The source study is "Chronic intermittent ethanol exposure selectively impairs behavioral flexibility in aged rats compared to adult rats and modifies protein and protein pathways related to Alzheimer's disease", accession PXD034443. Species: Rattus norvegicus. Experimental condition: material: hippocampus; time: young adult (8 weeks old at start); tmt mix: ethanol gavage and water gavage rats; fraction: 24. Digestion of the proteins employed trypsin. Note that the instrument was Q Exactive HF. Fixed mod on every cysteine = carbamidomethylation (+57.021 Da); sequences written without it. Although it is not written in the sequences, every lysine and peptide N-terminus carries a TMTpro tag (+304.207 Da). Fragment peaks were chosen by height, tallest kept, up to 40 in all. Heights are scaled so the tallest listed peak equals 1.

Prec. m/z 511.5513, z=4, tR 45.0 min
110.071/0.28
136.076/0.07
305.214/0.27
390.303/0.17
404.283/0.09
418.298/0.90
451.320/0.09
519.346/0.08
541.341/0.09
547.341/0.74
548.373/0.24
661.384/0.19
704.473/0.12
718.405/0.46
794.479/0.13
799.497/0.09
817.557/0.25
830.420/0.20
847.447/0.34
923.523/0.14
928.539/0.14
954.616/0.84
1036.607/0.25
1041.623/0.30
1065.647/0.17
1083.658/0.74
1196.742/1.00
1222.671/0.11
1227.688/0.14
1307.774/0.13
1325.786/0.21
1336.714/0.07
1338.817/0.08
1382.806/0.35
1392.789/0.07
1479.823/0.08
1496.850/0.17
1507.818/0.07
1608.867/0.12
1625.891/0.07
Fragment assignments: 451.320 is y1 +K | 548.373 is y2 +P | 704.473 is y3 +R | 817.557 is y4 +I | 954.616 is y5 +H | 1083.658 is y6 +E | 1196.742 is y7 +L | 1325.786 is y8 +E | 1382.806 is y9 +G | 1496.850 is y10 +N | 1625.891 is y11 +E | 418.298 is b1 +L | 547.341 is b2 +E | 661.384 is b3 +N | 718.405 is b4 +G | 847.447 is b5 +E | 1065.647 is y6-H2O | 1307.774 is y8-H2O | 1479.823 is y10-NH3 | 1608.867 is y11-NH3 | 830.420 is b5-NH3 | 390.303 is a1 | 519.346 is a2 | 110.071 is immonium H | 305.214 is tag ion
Best match: LENGELEHIRPK (0.99)
Mods: only the fixed ones | Formula: C78[13C]14H153N21[15N]4O26 | Calculated mass: 2042.1770 Da | Matched intensity: 82% | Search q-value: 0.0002 | Stretches of unproven order: none